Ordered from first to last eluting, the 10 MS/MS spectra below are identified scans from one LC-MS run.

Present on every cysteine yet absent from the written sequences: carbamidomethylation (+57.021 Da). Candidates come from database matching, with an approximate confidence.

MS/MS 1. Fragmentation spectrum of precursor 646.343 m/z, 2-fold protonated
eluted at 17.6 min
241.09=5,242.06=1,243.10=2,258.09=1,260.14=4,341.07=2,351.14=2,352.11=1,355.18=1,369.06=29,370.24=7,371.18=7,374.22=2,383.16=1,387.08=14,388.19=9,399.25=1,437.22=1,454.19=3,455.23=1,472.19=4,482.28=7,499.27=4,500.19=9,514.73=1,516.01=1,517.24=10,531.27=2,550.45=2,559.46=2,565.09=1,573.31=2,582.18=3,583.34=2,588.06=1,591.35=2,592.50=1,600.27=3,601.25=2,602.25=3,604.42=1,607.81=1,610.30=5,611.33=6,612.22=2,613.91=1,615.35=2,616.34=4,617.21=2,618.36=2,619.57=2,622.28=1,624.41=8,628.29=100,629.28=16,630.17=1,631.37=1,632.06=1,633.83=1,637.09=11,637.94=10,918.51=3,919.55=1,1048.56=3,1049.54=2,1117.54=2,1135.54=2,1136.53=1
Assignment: RSPLHTPEQAR (99%)
Formula: C54H90N20O17
Calculated monoisotopic mass: 1290.6793 Da
Intensity explained: 9%
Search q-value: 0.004
Explained peaks:
  637.09 p-H2O++
  582.18 y(5)-H2O+
  600.27 y(5)+
  454.19 b(4)+
  918.51 b(8)+
  1048.56 y(9)+
  374.22 y(3)+
  341.07 b(3)+
  1049.54 y(9)+ isotope
  919.55 b(8)+ isotope

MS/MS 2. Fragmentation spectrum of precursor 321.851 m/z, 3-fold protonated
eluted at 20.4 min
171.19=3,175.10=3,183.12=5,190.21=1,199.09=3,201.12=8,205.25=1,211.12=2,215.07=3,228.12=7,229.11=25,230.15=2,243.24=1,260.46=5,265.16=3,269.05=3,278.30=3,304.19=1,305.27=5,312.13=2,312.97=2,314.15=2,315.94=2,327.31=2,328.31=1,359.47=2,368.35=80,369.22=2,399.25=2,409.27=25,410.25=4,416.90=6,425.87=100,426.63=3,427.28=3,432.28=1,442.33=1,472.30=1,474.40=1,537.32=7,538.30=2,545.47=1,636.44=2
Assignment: IDVVQPHR (99%)
Formula: C42H70N14O12
Calculated monoisotopic mass: 962.5298 Da
Intensity explained: 75%
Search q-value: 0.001
Protein's organism: Mycobacterium tuberculosis
Explained peaks:
  425.87 y(7)++
  368.35 y(6)++
  229.11 b(2)+
  409.27 y(3)+
  201.12 a(2)+
  410.25 y(3)+ isotope
  175.10 y(1)+
  427.28 b(4)+
  636.44 y(5)+

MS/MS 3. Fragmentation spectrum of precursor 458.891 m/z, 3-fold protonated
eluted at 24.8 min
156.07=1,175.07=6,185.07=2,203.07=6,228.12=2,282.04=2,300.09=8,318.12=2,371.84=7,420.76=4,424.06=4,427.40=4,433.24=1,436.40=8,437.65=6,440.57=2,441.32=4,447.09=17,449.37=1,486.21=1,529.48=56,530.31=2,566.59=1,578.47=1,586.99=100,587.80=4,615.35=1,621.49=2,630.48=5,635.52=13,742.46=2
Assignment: DSDWEPVKEAAK (90%)
Formula: C60H91N15O22
Calculated monoisotopic mass: 1373.6463 Da
Intensity explained: 75%
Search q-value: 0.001
Protein's organism: Mycobacterium tuberculosis
Explained peaks:
  586.99 y(10)++
  529.48 y(9)++
  436.40 y(8)++
  300.09 b(3)-H2O+
  371.84 y(7)++
  175.07 a(2)+
  203.07 b(2)+
  630.48 y(11)++
  427.40 y(8)-H2O++
  420.76 y(11)+++
  742.46 y(7)+

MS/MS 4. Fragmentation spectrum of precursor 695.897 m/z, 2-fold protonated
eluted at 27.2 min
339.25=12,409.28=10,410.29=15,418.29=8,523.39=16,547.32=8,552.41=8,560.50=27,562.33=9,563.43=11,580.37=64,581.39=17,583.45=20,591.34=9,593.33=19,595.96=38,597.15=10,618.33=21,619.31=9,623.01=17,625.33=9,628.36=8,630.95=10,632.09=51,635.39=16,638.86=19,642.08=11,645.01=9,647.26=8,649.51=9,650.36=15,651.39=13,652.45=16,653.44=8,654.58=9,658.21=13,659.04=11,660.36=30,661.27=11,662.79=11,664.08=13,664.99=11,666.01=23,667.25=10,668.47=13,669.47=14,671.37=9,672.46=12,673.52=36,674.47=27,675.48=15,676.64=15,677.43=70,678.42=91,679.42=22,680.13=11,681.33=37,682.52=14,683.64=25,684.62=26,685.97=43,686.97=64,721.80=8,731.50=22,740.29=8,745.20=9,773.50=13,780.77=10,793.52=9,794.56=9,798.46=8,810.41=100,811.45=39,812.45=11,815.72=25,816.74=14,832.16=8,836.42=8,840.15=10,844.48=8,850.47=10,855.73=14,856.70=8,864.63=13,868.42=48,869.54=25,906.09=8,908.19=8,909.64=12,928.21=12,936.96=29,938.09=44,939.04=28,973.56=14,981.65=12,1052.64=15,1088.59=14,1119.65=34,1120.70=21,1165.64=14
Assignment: PQLAIHLAEDRK (99%)
Formula: C61H103N19O18
Calculated monoisotopic mass: 1389.7728 Da
Intensity explained: 20%
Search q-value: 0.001
Protein's organism: Mycobacterium tuberculosis
Explained peaks:
  686.97 p-H2O++
  868.42 y(7)+
  660.36 b(6)+
  869.54 y(7)+ isotope
  731.50 y(6)+
  618.33 y(5)+
  523.39 b(5)+
  1052.64 y(9)+
  410.29 b(4)+
  973.56 b(9)+
  1165.64 y(10)+
  1088.59 b(10)+
  773.50 b(7)+
  339.25 b(3)+
  981.65 y(8)+
  661.27 b(6)+ isotope
  619.31 y(5)+ isotope
  844.48 b(8)+
  418.29 y(3)+
  547.32 y(4)+

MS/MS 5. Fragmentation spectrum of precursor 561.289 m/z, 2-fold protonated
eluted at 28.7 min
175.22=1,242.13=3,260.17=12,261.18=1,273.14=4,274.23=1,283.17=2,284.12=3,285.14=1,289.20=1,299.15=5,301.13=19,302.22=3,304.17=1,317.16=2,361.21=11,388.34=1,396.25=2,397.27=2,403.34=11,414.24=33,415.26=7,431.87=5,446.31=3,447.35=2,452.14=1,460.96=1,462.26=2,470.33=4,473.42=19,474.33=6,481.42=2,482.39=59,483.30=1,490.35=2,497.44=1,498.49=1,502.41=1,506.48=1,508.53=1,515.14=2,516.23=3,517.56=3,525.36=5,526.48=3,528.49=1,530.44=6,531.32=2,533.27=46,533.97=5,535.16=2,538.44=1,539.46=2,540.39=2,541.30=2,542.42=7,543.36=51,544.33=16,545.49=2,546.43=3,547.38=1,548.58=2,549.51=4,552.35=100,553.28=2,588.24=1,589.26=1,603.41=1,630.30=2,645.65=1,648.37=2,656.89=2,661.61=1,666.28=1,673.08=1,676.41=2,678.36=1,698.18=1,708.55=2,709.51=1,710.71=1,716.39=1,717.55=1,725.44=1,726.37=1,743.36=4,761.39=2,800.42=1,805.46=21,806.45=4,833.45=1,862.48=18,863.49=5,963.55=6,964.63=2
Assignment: SATGPFSIGER (90%)
Formula: C48H76N14O17
Calculated monoisotopic mass: 1120.5513 Da
Intensity explained: 71%
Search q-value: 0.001
Protein's organism: Mycobacterium tuberculosis
Explained peaks:
  552.35 p-H2O++
  482.39 y(9)++
  543.36 b(6)-H2O+ or y(5)-H2O+
  533.27 a(6)+
  414.24 b(5)+
  805.46 y(7)+
  473.42 y(9)-H2O++
  862.48 y(8)+
  260.17 b(3)+
  403.34 y(7)++
  361.21 y(3)+
  415.26 b(5)+ isotope
  963.55 y(9)+
  474.33 y(4)+
  431.87 y(8)++
  863.49 y(8)+ isotope
  299.15 b(4)-H2O+
  806.45 y(7)+ isotope
  743.36 b(8)-H2O+
  242.13 b(3)-H2O+
  317.16 b(4)+
  396.25 b(5)-H2O+
  964.63 y(9)+ isotope

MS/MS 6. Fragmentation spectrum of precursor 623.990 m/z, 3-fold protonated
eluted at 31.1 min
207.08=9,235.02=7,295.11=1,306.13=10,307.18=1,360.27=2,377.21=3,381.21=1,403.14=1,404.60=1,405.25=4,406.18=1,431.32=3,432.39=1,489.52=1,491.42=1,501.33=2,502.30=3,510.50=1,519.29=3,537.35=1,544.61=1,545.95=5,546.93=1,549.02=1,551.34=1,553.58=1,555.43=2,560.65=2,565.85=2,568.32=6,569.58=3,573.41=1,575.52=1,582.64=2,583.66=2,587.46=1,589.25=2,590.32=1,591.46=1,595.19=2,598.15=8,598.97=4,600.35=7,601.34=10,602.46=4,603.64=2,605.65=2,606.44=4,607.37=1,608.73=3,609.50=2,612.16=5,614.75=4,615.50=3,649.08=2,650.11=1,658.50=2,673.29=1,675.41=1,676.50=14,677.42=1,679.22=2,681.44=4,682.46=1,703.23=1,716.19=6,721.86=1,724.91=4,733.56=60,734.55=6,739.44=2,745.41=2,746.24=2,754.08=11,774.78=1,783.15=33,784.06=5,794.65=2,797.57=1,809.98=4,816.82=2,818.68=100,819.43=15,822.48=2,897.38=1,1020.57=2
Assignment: SFAVNVGGTENLLHAGQR (99%)
Formula: C80H128N26O26
Calculated monoisotopic mass: 1868.9493 Da
Intensity explained: 63%
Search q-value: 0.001
Protein's organism: Mycobacterium tuberculosis
Explained peaks:
  818.68 y(16)++
  733.56 y(14)++
  783.15 y(15)++
  676.50 y(13)++
  306.13 b(3)+
  601.34 b(6)-NH3+
  207.08 a(2)+
  235.02 b(2)+
  600.35 b(6)-H2O+
  568.32 y(5)+
  681.44 y(6)+
  602.46 b(6)-NH3+ isotope
  405.25 b(4)+
  502.30 b(5)-NH3+
  431.32 y(4)+
  1020.57 y(9)-NH3+
  794.65 y(7)+
  682.46 y(6)+ isotope
  432.39 y(4)+ isotope

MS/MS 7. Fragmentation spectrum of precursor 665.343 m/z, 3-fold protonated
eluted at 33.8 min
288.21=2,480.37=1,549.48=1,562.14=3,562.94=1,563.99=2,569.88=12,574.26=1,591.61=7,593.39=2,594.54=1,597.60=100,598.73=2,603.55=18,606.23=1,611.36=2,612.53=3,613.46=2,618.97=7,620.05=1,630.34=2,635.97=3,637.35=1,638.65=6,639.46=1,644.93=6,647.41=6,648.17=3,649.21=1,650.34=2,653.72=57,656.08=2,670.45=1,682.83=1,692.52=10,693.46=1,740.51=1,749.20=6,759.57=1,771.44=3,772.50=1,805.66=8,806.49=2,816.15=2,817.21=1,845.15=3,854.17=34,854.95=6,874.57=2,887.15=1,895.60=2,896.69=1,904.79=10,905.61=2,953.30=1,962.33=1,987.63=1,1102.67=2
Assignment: ADTPLLFLHNTTGYM(ox)VGK (99%)
Formula: C90H140N22O27S
Calculated monoisotopic mass: 1992.9979 Da
Intensity explained: 48%
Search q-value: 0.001
Protein's organism: Mycobacterium tuberculosis
Explained peaks:
  653.72 b(12)-H2O++
  854.17 y(15)++
  603.55 b(11)-H2O++ or y(16)+++
  569.88 y(15)+++
  692.52 y(12)++
  904.79 y(16)++
  805.66 y(14)++
  618.97 y(11)++
  749.20 y(13)++
  771.44 y(7)+
  612.53 b(11)++
  845.15 y(15)-H2O++
  288.21 b(3)+
  772.50 y(7)+ isotope

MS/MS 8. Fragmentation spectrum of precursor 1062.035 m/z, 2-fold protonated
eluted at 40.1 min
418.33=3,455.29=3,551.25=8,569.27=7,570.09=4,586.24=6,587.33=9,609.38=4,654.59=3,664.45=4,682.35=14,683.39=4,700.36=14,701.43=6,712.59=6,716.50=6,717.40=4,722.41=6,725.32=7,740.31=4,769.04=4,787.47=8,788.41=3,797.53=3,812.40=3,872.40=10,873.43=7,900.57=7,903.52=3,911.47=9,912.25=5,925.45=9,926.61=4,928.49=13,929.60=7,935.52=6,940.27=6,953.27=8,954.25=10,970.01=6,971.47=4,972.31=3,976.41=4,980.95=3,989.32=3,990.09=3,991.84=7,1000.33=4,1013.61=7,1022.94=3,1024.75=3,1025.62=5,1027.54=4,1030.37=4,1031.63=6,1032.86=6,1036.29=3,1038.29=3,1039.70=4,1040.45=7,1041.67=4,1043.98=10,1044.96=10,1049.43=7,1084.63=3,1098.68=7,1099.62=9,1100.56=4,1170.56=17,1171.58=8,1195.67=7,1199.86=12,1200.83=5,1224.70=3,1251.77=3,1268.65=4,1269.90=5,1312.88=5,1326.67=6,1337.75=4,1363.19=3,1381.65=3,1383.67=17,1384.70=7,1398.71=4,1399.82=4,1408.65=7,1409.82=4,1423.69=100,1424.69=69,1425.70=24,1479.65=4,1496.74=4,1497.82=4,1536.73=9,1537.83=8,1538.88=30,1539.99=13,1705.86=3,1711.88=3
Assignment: TAELTALPGVAQVFCFENR (99%)
Formula: C94H147N25O29S
Calculated monoisotopic mass: 2122.0517 Da
Intensity explained: 43%
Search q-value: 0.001
Explained peaks:
  1423.69 y(12)+
  1424.69 y(12)+ isotope
  1170.56 y(9)+
  682.35 b(7)-H2O+
  700.36 b(7)+
  872.40 y(6)+
  1536.73 y(13)+
  911.47 y(16)++
  1099.62 y(8)+
  587.33 b(6)+
  1537.83 y(13)+ isotope
  1171.58 y(9)+ isotope
  569.27 b(6)-H2O+
  873.43 y(6)+ isotope
  725.32 y(5)+
  701.43 b(7)+ isotope
  1326.67 y(11)+
  935.52 b(10)-H2O+
  1399.82 b(14)+ isotope
  971.47 y(7)+
  1100.56 y(8)+ isotope
  1398.71 b(14)+
  1251.77 b(13)+
  1705.86 b(16)+
  418.33 y(3)+
  797.53 b(8)+

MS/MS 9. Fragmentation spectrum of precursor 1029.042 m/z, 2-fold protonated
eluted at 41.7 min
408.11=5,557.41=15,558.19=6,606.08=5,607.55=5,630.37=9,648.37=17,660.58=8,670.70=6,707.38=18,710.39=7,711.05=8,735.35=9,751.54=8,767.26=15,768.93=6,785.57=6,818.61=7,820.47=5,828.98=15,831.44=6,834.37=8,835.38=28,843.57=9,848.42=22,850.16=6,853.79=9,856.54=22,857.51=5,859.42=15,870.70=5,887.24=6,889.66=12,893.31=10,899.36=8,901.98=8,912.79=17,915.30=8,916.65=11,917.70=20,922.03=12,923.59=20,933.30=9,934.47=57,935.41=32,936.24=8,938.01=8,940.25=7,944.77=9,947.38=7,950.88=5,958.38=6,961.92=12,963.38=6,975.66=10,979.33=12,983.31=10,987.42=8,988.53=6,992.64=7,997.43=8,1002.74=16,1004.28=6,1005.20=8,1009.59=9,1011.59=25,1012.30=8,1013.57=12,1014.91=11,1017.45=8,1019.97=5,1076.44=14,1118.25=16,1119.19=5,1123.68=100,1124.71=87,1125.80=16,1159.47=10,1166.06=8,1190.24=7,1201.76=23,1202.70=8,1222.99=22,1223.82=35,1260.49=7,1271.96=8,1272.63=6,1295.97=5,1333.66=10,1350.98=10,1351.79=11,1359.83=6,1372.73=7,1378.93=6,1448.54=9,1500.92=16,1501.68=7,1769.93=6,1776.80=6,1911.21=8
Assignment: DEYLWQVPGIADIPATLR (99%)
Formula: C95H145N23O28
Calculated monoisotopic mass: 2056.0629 Da
Intensity explained: 37%
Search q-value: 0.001
Explained peaks:
  1123.68 y(11)+
  1124.71 y(11)+ isotope
  934.47 b(7)+
  935.41 b(7)+ isotope
  835.38 b(6)+
  1201.76 b(10)+
  856.54 y(8)+
  707.38 b(5)+
  1500.92 b(13)+
  557.41 y(5)+
  1013.57 b(8)-H2O+
  1350.98 y(13)+
  1009.59 y(10)-NH3+
  1202.70 b(10)+ isotope
  785.57 y(7)+
  1272.63 b(11)+
  1769.93 b(16)+
  768.93 y(14)++
  408.11 b(3)+
  857.51 y(8)+ isotope

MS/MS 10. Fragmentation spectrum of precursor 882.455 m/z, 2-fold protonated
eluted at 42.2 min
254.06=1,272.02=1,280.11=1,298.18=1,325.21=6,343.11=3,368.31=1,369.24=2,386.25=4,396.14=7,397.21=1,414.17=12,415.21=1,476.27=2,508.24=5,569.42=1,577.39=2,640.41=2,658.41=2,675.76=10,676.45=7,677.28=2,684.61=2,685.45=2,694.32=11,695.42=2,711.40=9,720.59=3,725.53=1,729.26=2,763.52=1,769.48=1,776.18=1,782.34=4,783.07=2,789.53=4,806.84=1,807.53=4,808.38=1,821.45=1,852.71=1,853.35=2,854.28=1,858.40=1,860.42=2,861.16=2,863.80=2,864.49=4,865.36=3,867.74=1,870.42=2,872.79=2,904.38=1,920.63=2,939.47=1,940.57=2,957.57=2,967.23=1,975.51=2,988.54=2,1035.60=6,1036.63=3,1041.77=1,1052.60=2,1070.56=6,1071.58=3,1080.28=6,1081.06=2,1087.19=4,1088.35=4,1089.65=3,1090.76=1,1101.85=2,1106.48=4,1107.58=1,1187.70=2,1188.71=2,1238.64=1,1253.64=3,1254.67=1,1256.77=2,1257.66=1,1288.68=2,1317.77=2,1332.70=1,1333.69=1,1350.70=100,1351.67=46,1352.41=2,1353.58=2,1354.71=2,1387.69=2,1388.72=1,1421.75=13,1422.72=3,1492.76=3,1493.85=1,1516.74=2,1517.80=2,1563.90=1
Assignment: SLAAAPFADILWMETK (99%)
Formula: C82H126N18O23S
Calculated monoisotopic mass: 1762.8964 Da
Intensity explained: 71%
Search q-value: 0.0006
Protein's organism: Mycobacterium tuberculosis
Explained peaks:
  1350.70 y(11)+
  1351.67 y(11)+ isotope
  1421.75 y(12)+
  414.17 b(5)+
  694.32 y(5)+
  675.76 y(11)++
  711.40 b(8)-H2O+ or y(12)++
  396.14 b(5)-H2O+
  1070.56 b(11)+
  1035.60 y(8)+
  325.21 b(4)-H2O+
  508.24 y(4)+
  782.34 y(14)++
  789.53 y(6)-H2O+
  1106.48 y(9)+
  386.25 a(5)+
  807.53 y(6)+
  1422.72 y(12)+ isotope
  343.11 b(4)+
  1492.76 y(13)+
  1253.64 y(10)+
  1036.63 y(8)+ isotope
  1071.58 b(11)+ isotope
  729.26 b(8)+
  1052.60 b(11)-H2O+
  1256.77 b(12)+
  920.63 y(7)+
  658.41 b(7)+
  957.57 b(10)+
  695.42 y(5)+ isotope
  808.38 y(6)+ isotope
  1257.66 b(12)+ isotope
  1493.85 y(13)+ isotope
  1107.58 y(9)+ isotope
  397.21 b(5)-H2O+ isotope
  415.21 b(5)+ isotope
  1254.67 y(10)+ isotope

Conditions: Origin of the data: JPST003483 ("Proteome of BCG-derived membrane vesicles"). Species: Mycobacterium tuberculosis variant bovis BCG. Vesicle proteins (10 µg) separated by 12% SDS-PAGE, Coomassie stained, 4 gel pieces per lane excised, reduced, alkylated, trypsin in-gel digested; nanoLC-MS/MS on Orbitrap Velos Pro with Advance UHPLC. Conditions of this sample: strain: BCG; material: membrane vesicles; extract: SDS-PAGE in-gel tryptic digest. The proteins were cleaved with trypsin. Acquired on LTQ Orbitrap Velos Pro. The fragment scans are low resolution (about ±0.5 m/z).